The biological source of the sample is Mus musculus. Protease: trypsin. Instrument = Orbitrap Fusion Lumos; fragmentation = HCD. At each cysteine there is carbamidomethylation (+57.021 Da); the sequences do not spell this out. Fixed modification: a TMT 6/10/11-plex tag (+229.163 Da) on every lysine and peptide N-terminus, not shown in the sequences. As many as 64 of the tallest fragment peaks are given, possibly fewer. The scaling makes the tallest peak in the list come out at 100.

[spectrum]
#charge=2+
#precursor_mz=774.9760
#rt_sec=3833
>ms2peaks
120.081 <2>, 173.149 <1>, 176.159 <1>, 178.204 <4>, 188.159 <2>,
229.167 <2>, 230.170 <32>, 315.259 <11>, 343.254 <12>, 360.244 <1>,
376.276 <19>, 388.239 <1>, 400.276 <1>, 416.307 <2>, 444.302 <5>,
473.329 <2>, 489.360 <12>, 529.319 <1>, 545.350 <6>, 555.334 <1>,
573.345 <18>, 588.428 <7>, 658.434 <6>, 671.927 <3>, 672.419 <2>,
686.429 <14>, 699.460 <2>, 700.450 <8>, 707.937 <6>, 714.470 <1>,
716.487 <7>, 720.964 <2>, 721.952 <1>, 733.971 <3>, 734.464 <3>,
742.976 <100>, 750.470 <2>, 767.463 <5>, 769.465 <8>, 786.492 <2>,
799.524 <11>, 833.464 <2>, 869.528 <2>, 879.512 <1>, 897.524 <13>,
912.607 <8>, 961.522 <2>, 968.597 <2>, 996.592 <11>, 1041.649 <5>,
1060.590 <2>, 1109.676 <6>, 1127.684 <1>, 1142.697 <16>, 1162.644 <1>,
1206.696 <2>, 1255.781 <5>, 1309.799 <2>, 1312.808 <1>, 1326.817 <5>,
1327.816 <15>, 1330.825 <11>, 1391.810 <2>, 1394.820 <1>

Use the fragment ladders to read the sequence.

The precursor is at m/z 774.9760, its charge is 2+, and its neutral mass is 1547.937 Da.

y ladder, read from the C-terminal end, beginning with water plus a proton (19.018):
y1 376.276: +357.258 = K(+229.16)
y2 489.360: +113.084 = L/I
y3 588.428: +99.068 = V
y4 716.487: +128.059 = Q
y(n) 1206.696: +490.209 = a gap (residues unknown)
Going from the last y ion to the whole peptide (MH+): 342.25 = L/I with the terminal +229.16

b ladder as read from the N-terminus, with a proton (1.007) as the base:
b1 343.254: +342.247 = L/I with the terminal +229.16
b2 444.302: +101.048 = T
b3 573.345: +129.043 = E
b4 686.429: +113.084 = L/I
b5 833.464: +147.035 = M(+15.99)
b6 961.522: +128.058 = Q
b7 1060.590: +99.068 = V
From the last b ion up to MH+ less water: 470.34 = a gap (could be K(+229.16) + L/I, in either order)

The matching sequence is ITELM(ox)QVLK, which has a calculated mass of 1547.936 Da. The ladders do not distinguish L from I.

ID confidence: 0.99
Identified fragments:
- 376.276: y1
- 489.360: y2
- 588.428: y3
- 716.487: y4
- 1206.696: y8
- 343.254: b1
- 444.302: b2
- 573.345: b3
- 686.429: b4
- 833.464: b5
- 961.522: b6
- 1060.590: b7
- 699.460: y4-NH3
- 799.524: y5-CH4SO
- 912.607: y6-CH4SO
- 1041.649: y7-CH4SO
- 1142.697: y8-CH4SO
- 555.334: b3-H2O
- 769.465: b5-CH4SO
- 897.524: b6-CH4SO
- 996.592: b7-CH4SO
- 1109.676: b8-CH4SO
- 315.259: a1
- 416.307: a2
- 545.350: a3
- 658.434: a4
- 742.976: p-CH4SO²⁺
- 230.170: cleaved tag